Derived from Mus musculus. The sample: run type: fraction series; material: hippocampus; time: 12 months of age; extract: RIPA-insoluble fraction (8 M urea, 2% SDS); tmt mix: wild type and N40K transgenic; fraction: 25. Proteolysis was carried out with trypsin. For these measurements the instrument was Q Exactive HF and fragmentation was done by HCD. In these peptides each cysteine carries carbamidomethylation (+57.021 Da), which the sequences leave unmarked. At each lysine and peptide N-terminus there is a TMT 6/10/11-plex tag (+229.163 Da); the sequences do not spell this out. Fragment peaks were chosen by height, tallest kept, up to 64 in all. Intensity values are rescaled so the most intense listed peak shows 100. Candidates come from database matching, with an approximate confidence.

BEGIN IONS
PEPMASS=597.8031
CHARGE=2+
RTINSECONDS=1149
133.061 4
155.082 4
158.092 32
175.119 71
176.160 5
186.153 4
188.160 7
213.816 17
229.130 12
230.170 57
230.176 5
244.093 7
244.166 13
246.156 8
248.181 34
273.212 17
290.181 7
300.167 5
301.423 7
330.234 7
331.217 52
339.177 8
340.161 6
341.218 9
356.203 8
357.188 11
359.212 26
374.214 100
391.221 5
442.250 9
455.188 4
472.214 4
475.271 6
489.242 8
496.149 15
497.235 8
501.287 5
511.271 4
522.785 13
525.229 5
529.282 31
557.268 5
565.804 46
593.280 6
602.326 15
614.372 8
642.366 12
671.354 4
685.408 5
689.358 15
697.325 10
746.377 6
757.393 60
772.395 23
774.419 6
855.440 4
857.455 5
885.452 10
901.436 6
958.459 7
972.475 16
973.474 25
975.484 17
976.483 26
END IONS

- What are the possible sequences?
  {"EM[+15.9949]SIDQAR": "secure, 99%"}

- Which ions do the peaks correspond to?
  158.092 -> y1-17, 175.119 -> y1, 229.130 -> y2-17, 230.170 -> intact tag, 246.156 -> y2, 331.217 -> a1, 356.203 -> y3-18, 357.188 -> y3-17, 359.212 -> b1, 374.214 -> y3, 442.250 -> b2-64, 472.214 -> y4-17, 489.242 -> y4, 529.282 -> b3-64, 565.804 -> p-64^2+, 593.280 -> b3, 602.326 -> y5, 642.366 -> b4-64, 671.354 -> y6-18, 689.358 -> y6, 757.393 -> b5-64, 772.395 -> y7-64, 885.452 -> b6-64